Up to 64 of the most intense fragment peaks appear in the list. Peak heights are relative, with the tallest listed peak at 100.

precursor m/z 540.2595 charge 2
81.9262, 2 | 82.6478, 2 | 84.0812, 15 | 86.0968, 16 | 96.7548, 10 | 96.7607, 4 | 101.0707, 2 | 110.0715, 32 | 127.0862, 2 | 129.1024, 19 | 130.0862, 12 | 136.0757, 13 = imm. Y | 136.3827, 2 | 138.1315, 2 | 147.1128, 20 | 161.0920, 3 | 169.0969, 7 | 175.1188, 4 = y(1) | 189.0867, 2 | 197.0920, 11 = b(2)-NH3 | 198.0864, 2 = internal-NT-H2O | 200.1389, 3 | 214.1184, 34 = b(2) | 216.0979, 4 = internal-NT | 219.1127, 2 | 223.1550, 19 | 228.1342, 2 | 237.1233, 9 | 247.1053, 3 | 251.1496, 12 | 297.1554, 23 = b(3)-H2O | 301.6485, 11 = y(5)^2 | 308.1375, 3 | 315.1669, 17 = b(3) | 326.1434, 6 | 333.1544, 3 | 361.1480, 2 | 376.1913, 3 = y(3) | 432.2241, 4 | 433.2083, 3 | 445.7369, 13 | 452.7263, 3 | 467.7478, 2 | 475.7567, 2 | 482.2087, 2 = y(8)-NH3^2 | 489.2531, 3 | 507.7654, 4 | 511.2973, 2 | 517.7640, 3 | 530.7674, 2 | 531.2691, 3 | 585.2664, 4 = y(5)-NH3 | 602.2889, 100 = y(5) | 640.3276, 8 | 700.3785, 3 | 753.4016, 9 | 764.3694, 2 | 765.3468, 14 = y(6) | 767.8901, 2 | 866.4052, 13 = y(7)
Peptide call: VNTYPENSR
Match confidence: almost certain
Molecular formula: C45H70N14O17; Precursor error: +0.1 ppm; Share of listed intensity explained: 47%; Bond coverage: 5 of 8; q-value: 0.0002; Observed mass: 1078.504 Da; Stretches of unproven order: V1-N2, P5-E6, N7-S8

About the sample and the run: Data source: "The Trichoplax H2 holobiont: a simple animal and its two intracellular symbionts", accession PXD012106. Sample from Trichoplax sp. H2. Digestion of the proteins employed trypsin. MS/MS on Q Exactive, fragmentation by HCD.